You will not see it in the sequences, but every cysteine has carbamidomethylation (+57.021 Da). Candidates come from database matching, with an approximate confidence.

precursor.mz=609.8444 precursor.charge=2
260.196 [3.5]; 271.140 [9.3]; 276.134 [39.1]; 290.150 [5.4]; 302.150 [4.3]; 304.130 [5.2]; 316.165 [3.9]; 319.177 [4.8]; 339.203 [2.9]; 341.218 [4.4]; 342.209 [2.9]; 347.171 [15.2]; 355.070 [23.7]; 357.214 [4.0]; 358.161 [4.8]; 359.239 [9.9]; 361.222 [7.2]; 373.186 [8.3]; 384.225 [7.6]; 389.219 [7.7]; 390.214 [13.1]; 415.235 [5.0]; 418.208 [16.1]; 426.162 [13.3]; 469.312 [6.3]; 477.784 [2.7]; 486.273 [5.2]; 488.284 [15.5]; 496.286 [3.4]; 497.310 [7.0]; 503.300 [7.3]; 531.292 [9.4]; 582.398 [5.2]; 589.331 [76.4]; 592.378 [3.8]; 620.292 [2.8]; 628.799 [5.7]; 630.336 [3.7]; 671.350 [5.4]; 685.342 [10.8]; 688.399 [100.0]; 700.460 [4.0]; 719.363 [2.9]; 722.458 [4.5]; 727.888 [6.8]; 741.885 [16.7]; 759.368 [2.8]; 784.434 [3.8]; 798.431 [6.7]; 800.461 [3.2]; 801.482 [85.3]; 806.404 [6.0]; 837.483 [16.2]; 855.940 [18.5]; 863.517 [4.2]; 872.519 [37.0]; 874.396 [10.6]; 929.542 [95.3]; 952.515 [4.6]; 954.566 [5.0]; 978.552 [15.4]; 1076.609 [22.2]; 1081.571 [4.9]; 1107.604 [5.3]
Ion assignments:
- internal-AFG, 276.13
- b3, 290.15
- a4, 319.18
- internal-GALV, 341.22
- b4, 347.17
- y3, 359.24
- internal-FGAL, 389.22
- a5, 390.21
- b5, 418.21
- y4, 488.28
- a6, 503.30
- b6, 531.29
- y5, 589.33
- y6, 688.40
- y7, 801.48
- y8, 872.52
- y9, 929.54
- y10, 1076.61
Candidate peptides: {"AAFGALVTELAR": "near certain"}
Molecular formula: C55H91N15O16
Calculated monoisotopic mass: 1217.6768 Da
Mass error: -2.1 ppm
Matched intensity: 65%
Source protein: Polyketide synthase type I (MXAN_4300, Q1D4E8)
Position in protein: 998-1009
Observed mass: 1217.674 Da

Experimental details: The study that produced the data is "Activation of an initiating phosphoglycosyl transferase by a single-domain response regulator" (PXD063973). Source organism: Myxococcus xanthus DK 1622. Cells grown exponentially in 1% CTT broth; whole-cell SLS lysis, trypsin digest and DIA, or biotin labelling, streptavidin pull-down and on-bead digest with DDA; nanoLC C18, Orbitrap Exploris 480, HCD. Peptides were generated by digestion with trypsin. Mass spectrometer: Orbitrap Exploris 480. Fragmentation method: HCD.